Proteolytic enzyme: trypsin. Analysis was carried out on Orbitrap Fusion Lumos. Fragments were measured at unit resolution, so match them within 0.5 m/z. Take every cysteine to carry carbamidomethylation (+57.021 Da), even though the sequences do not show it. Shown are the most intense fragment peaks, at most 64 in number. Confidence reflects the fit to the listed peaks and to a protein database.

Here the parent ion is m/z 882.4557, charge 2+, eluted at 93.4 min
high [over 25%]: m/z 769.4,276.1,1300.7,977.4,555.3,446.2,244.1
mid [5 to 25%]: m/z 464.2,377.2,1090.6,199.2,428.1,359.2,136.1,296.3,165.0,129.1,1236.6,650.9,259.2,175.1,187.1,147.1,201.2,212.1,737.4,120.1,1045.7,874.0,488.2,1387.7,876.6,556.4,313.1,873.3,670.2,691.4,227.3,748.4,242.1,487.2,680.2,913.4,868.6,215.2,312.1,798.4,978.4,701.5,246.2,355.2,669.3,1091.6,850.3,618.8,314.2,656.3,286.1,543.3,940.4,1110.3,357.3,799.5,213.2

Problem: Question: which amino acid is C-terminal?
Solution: Arginine, R.

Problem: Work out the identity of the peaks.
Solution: 175.1 -> y(1) +R, 488.2 -> y(4) +EAL, 748.4 -> y(6) +LM(+15.99), 977.4 -> y(8) +TQ, 1090.6 -> y(9) +L, 1300.7 -> y(11) +PL, 650.9 -> y(11)²⁺, 1387.7 -> y(12) +S, 276.1 -> b(2) +M(+15.99)Q, 377.2 -> b(3) +T, 464.2 -> b(4) +S, 446.2 -> b(4)-H2O, 543.3 -> b(5)-H2O, 656.3 -> b(6)-H2O, 769.4 -> b(7)-H2O, 120.1 -> a(1), 359.2 -> b(3)-H2O or y(3), 873.3 -> precursor-H2O²⁺, 978.4 -> y(8) 13C, 1091.6 -> y(9) 13C

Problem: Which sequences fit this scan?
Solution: M(+15.99)QTSPLLTQLM(+15.99)EALR (99%)

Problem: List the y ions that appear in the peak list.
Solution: y1, y4, y6, y8, y9, y11 and y12.

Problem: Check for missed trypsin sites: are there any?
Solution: None present.

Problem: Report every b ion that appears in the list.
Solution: b2, b3 and b4.

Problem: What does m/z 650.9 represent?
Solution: The ion at m/z 650.9 is y(11)²⁺, corresponding to the last 11 residues (PLLTQLMEALR), charge 2+.